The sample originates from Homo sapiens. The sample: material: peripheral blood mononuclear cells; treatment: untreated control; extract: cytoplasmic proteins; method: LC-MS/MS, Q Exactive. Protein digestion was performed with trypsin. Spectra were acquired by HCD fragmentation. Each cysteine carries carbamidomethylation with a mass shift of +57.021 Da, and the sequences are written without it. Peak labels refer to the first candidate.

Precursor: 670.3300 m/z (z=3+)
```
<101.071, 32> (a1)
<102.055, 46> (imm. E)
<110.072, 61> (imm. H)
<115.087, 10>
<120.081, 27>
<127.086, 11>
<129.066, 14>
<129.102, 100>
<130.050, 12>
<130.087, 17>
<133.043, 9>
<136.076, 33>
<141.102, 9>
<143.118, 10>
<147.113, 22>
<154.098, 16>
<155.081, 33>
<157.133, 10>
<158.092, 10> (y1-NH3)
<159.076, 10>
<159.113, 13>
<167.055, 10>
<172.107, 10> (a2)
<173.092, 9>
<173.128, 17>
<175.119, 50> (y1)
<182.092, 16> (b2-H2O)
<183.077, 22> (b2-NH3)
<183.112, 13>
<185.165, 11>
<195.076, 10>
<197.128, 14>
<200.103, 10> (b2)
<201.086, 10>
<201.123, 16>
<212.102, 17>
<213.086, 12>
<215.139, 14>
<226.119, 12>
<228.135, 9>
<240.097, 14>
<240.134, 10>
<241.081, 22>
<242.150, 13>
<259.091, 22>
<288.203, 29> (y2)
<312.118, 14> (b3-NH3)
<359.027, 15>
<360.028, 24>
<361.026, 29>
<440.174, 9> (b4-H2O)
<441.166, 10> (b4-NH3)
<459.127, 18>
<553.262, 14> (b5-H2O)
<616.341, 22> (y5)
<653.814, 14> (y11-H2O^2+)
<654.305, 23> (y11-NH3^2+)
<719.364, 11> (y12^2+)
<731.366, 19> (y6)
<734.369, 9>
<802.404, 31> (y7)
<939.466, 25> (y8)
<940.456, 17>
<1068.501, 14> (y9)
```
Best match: QAEELIQQEHADQAEIR via the M+1 peak
Posterior probability: 0.90
Molecular formula: C83H134N26O32
Theoretical neutral mass: 2006.9657 Da
Bonds covered: 9 of 16
Protein: Interferon-induced protein with tetratricopeptide repeats 3 (IFIT3, O14879)
Protein's organism: Homo sapiens
Precursor neutral mass: 2007.968 Da (M+1 peak)